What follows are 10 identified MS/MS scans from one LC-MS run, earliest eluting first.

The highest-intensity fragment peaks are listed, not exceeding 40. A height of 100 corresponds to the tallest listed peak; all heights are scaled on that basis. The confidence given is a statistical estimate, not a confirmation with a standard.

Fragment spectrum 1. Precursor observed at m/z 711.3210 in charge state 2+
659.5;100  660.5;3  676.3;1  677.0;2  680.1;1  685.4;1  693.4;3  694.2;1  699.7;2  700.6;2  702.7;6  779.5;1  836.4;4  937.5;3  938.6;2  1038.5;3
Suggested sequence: YGYTTGSC(+57.02)ATAAAK (0.90)
Organism: Eubacterium limosum
Stretches of unproven order: Y1-Y3, G6-K14
What each peak is:
y9+: 836.4
y10+: 937.5
y10+ iso1: 938.6
y11+: 1038.5

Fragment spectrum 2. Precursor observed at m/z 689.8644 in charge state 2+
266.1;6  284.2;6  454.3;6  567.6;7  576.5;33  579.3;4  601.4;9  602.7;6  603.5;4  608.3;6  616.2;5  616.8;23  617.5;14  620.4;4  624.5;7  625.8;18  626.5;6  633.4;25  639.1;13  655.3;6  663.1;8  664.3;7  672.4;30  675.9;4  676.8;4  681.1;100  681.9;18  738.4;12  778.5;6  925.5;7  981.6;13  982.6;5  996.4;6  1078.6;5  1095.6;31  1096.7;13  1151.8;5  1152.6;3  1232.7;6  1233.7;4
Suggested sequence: INGLNEHFAVHK (0.99)
Organism: Eubacterium limosum
Stretches of unproven order: G3-L4, N5-E6
What each peak is:
y2-H2O+: 266.1
y2+: 284.2
y4+: 454.3
y10++: 576.5
y5+: 601.4
b11++: 616.8
y11++: 633.4
prec-H2O++: 681.1
y6+: 738.4
b7+: 778.5
b8+: 925.5
y8+: 981.6
y8+ iso1: 982.6
b9+: 996.4
b10-NH3+: 1078.6
b10+: 1095.6
b10+ iso1: 1096.7
y10+: 1151.8
b11+: 1232.7
b11+ iso1: 1233.7

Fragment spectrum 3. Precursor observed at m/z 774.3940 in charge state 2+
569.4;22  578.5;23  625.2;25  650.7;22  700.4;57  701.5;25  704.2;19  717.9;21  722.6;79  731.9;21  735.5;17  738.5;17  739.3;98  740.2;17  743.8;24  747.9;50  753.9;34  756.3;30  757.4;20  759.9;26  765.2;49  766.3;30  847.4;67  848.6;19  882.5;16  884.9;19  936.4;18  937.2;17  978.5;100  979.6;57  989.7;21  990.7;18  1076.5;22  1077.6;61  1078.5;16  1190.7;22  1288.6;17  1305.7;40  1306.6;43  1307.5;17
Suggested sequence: LKDLVMFYSSSEK at M+1 (0.90)
Stretches of unproven order: L1-K2, F7-K13
What each peak is:
b5+: 569.4
y6+ or b6+: 700.4
prec-H2O++: 765.2
y7+: 847.4
y7+ iso1: 848.6
y8+: 978.5
y8+ iso1: 979.6
y9+: 1077.6
y9+ iso1: 1078.5
y10+: 1190.7
y11-NH3+: 1288.6
y11+: 1305.7

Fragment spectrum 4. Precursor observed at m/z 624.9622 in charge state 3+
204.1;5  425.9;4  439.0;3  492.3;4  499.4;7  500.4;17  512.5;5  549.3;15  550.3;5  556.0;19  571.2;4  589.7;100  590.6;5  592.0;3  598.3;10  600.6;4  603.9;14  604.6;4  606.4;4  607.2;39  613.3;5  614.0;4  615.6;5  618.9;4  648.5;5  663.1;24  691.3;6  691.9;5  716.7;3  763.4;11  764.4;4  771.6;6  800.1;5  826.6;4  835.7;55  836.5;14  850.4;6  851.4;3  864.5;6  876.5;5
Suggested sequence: HGMLPADGAFLDVGC(+57.02)GAGK (0.99)
Stretches of unproven order: H1-A6, D7-A9, G18-K19
What each peak is:
y2+: 204.1
b9++: 425.9
y9++: 439.0
y5+: 492.3
b10++: 499.4
y10++: 512.5
y6+: 549.3
y6+ iso1: 550.3
b11++: 556.0
b6+: 607.2
b12++: 613.3
y7+: 648.5
b13++: 663.1
b14++: 691.3
y8+: 763.4
y8+ iso1: 764.4
b15++: 771.6
b16++: 800.1
b17++: 835.7
b9+: 850.4
b9+ iso1: 851.4
y9+: 876.5

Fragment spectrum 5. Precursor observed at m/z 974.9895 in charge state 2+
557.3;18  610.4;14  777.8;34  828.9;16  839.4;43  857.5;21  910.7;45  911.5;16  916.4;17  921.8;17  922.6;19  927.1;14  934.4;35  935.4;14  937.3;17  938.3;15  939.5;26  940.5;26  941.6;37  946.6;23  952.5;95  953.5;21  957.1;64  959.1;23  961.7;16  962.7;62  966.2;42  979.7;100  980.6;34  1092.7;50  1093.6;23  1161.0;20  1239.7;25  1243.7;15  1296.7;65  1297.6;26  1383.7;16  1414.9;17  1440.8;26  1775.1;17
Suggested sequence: MYTLGSGFIPSANHAGGLR (0.99)
Stretches of unproven order: M1-T3, P10-N13, H14-L18
What each peak is:
y6+: 610.4
y16++: 777.8
b8-H2O+: 839.4
b8+: 857.5
b9-H2O+: 952.5
b9-H2O+ iso1: 953.5
prec-H2O++: 966.2
y10+: 979.7
y10+ iso1: 980.6
y11+: 1092.7
y11+ iso1: 1093.6
y12+: 1239.7
y13+: 1296.7
y13+ iso1: 1297.6
y14+: 1383.7
y15+: 1440.8
b18+: 1775.1

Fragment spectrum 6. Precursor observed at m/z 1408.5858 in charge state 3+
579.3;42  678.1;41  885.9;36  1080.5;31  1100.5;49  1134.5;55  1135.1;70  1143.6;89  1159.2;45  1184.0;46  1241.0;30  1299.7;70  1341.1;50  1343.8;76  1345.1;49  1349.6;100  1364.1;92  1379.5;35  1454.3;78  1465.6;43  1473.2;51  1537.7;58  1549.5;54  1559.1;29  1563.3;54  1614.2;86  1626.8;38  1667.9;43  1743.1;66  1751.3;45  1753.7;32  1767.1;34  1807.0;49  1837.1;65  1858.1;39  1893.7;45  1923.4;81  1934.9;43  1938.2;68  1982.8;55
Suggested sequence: MYEQTAQEQTAEQQSADQKGDDDVVEAEYEEVSDDDK (0.90)
Organism: Eubacterium limosum
Stretches of unproven order: M1-Q4, T5-Q13, Q14-S15, A16-D23, V24-E28, Y29-E31, S33-K37
What each peak is:
y5+: 579.3
y6+: 678.1
b23++ or y11+: 1299.7
y24++: 1343.8
b28++: 1563.3
y14+: 1626.8
b15+: 1753.7
y33++: 1837.1

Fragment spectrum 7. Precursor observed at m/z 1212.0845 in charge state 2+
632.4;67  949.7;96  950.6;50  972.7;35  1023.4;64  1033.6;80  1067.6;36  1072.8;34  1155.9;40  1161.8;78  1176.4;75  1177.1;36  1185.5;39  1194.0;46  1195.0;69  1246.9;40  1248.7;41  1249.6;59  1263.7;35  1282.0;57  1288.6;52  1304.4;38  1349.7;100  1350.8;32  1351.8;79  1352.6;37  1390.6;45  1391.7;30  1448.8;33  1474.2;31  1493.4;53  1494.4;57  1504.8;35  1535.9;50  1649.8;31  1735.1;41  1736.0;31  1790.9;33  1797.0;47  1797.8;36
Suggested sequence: AAEEIIFNSVTSGASNDIEQATR (0.90)
Stretches of unproven order: A1-I6, G13-A14, S15-R23
What each peak is:
y9+: 1033.6
y11+: 1161.8
y12+: 1248.7
y13+: 1349.7
y13+ iso1: 1350.8
b14+: 1390.6
b14+ iso1: 1391.7
y14+: 1448.8
y15+: 1535.9
y16+: 1649.8
y17+: 1797.0
y17+ iso1: 1797.8

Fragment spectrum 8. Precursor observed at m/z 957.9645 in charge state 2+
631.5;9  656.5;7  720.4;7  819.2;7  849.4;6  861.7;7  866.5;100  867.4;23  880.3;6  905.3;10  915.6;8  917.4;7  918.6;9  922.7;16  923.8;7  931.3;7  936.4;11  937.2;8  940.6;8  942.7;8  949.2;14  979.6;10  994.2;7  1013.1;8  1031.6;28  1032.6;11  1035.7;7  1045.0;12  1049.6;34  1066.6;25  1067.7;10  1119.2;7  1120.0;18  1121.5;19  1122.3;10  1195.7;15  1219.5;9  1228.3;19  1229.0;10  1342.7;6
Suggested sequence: ALDDTGFESIPIMGYSAK (0.90)
Organism: Eubacterium limosum
Stretches of unproven order: L2-G6, P11-I12, M13-K18
What each peak is:
y6+: 656.5
b7+: 720.4
b8+: 849.4
y8+: 866.5
y8+ iso1: 867.4
y17++: 922.7
b9+: 936.4
b9+ iso1: 937.2
prec-H2O++: 949.2
y9+: 979.6
b10-H2O+: 1031.6
b10-H2O+ iso1: 1032.6
b10+: 1049.6
y10+: 1066.6
y10+ iso1: 1067.7
y11+: 1195.7
y12+: 1342.7

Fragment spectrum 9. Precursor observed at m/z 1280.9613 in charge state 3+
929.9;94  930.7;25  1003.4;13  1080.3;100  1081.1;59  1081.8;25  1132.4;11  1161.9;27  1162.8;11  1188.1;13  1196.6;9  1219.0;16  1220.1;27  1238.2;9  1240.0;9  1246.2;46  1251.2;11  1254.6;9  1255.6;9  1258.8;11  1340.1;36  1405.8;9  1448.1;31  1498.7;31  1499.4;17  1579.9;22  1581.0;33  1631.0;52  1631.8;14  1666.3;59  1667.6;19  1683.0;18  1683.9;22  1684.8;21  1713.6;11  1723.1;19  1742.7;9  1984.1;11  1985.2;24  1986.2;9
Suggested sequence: ALVGGLATYTSEIENYPGFPAGSSGLGLMDLFHEQAK (0.90)
Organism: Eubacterium limosum
Stretches of unproven order: A1-T8, S11-E12, I13-E14, P17-G18, P20-H33, E34-K37
What each peak is:
y18++: 929.9
y19++: 1003.4
y21++: 1080.3
y22++: 1161.9
y23++: 1219.0
y25++: 1340.1
b14+: 1405.8
y27++: 1448.1
y28++: 1498.7
y29++: 1579.9
b33++: 1683.9
b19+: 1984.1

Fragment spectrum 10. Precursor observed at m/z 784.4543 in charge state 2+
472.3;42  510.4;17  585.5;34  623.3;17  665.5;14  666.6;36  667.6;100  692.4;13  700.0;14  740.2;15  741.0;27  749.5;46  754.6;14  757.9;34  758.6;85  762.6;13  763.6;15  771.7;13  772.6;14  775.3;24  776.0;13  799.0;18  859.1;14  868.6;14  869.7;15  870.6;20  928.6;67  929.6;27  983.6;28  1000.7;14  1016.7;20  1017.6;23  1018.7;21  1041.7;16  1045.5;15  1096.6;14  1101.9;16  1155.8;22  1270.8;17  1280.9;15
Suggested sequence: IALDNIDEVIALIR (0.99)
Organism: Eubacterium limosum
Stretches of unproven order: I1-A2, D7-V9, A11-L12, I13-R14
What each peak is:
y4+: 472.3
b5-NH3+: 510.4
y5+: 585.5
y6-H2O+: 666.6
y12++: 692.4
y8+: 928.6
y8+ iso1: 929.6
b9+: 983.6
y9+: 1041.7
b10+: 1096.6
y10+: 1155.8
y11+: 1270.8
b12+: 1280.9

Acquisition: Organism of origin: Eubacterium limosum. The sample: strain: ATCC 8486; material: cells; medium: defined medium with 50 mM proline betaine; treatment: growth substrate proline betaine. Digested with trypsin. The measurements were made on Orbitrap Fusion. MS2 resolution: low (0.5 m/z tolerance).